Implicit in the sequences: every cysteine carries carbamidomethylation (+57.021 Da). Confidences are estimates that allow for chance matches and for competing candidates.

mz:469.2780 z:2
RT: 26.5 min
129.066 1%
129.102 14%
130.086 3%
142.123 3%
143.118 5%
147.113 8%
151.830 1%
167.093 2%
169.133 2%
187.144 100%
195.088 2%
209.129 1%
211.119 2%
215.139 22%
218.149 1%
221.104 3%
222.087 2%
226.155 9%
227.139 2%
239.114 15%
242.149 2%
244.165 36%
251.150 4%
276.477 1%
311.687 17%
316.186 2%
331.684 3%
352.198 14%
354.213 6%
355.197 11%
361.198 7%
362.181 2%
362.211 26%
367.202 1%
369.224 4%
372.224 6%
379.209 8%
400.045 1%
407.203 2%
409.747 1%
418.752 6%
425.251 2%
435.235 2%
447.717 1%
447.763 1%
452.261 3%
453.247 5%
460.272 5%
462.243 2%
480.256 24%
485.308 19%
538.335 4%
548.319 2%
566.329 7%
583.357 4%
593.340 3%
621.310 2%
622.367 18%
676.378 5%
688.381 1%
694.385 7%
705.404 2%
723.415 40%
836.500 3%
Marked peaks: y1 +K (147.113), y2 +P (244.165), y3 +Q (372.224), y4 +L (485.308), y5 +H (622.367), y5++ (311.687), y6 +T (723.415), y6++ (362.211), y7 +L (836.500), y7++ (418.752), b2 +TL (215.139), b3 +T (316.186), b4 +H (453.247), b5 +L (566.329), b6 +Q (694.385), y1-H2O (129.102), y1-NH3 (130.086), y2-H2O (226.155), y2-NH3 (227.139), y3-H2O (354.213), y3-NH3 (355.197), y6-H2O (705.404), y7-H2O++ (409.747), b4-H2O (435.235), b5-H2O (548.319), b6-H2O (676.378), a2 (187.144), a4 (425.251), a5 (538.335), parent-H2O++ (460.272), internal TH-CO (211.119), internal TH-H2O (221.104), internal TH (239.114), internal LQ (242.149), internal HL (251.150), internal LTH (352.198), internal HLQ (379.209), internal THLQ (480.256)
Top candidate: TLTHLQPK
Assignment confidence: very strong, 99%
Modifications: none
Theoretical neutral mass: 936.5393 Da
Mass error: +2.3 ppm
Intensity explained: 89%
Bonds covered: 7 of 7
Source protein: Zinc finger protein Xfin-like (LOC113504581, A0A7E5WRG6)

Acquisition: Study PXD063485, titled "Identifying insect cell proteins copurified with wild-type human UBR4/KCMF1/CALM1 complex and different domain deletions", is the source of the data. Material from Trichoplusia ni was analysed. Sample conditions: strain: High Five cells; material: purified recombinant human UBR4/KCMF1/CALM1 complex with copurified insect proteins; extract: HisTrap affinity and size-exclusion purification. Proteins were proteolysed with trypsin. MS2 spectra: HCD, acquired on Orbitrap Exploris 480.